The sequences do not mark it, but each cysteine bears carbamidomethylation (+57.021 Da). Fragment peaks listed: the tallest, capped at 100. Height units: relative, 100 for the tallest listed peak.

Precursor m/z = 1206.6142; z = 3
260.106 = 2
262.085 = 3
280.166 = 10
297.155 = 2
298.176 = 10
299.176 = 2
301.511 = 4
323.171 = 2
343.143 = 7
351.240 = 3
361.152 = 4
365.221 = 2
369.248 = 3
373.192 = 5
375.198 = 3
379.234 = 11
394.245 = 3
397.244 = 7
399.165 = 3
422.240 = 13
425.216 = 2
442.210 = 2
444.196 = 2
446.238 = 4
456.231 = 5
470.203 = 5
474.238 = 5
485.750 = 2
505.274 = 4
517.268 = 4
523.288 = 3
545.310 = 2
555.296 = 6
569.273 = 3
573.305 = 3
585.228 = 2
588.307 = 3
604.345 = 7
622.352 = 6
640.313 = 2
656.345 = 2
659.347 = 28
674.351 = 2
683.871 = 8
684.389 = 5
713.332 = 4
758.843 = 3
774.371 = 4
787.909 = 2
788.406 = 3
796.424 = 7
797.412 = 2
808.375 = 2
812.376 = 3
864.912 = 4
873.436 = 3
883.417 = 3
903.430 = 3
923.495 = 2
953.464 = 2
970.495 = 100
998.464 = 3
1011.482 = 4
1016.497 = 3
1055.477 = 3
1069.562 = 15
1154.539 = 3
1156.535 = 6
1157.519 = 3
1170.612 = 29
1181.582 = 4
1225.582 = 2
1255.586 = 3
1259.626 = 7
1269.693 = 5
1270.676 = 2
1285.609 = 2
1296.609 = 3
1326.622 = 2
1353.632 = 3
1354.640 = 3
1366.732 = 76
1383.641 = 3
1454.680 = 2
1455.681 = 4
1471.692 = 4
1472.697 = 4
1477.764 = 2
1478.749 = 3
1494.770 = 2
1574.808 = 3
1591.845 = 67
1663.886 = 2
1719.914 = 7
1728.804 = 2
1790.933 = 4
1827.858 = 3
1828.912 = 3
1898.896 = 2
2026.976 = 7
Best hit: IVCTVTGN(deam)GLKDPDWAVAGAPQPVTVPVDAAAAAER
Assignment confidence: 95%
Modified residues: deamidation on N8 | Share of listed intensity explained: 80% | Protein's organism: Streptomyces peucetius | Precursor neutral mass: 3616.821 Da | Order taken from the database: I1-C3, G7-G9, K11-D12, P13-D14, W15-A16, G19-A20, A34-R36
Interpreted peaks: y10 (970.495), y14 (1366.732), y16 (1591.845), y12 (1170.612), y7 (659.347), y11 (1069.562), PQPV internal (422.240), PVT-H2O internal (280.166), PVT internal (298.176), y14²⁺ (683.871), b12 (1259.626), PVTV internal (397.244), VCT-H2O internal (343.143), y18 (1719.914), b20 (2026.976), y16²⁺ (796.424), b5-H2O (555.296), PQPVTV internal (622.352), b4 (474.238), y13 (1269.693), b4-H2O (456.231), PDWA internal (470.203), b3 (373.192), b14 iso1 (1472.697), y5 (517.268), VCT internal (361.152), b14 (1471.692), y19 (1790.933), b16²⁺ (864.912), y8 (774.371), b14-NH3 iso1 (1455.681), y4 (446.238), b5 (573.305), PQPVT internal (523.288), PDW internal (399.165), PDWAV internal (569.273), y3 (375.198), y9 (873.436), b9 (903.430), y16-NH3 (1574.808), CT internal (262.085), y16-NH3²⁺ iso1 (788.406), y6 (588.307), b10 (1016.497), PQP internal (323.171), b18 (1898.896), b14-NH3 (1454.680), y15-NH3 (1477.764), VC internal (260.106), y16-NH3²⁺ (787.909), a5 (545.310), b6-H2O (656.345), y10-NH3 (953.464), y10²⁺ (485.750), b16 (1728.804), APQ internal (297.155), y15 (1494.770), b6 (674.351)

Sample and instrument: Source organism: Streptomyces peucetius subsp. caesius. Enzyme used for proteolysis: trypsin. Spectra were acquired by HCD fragmentation; the instrument was Q Exactive HF.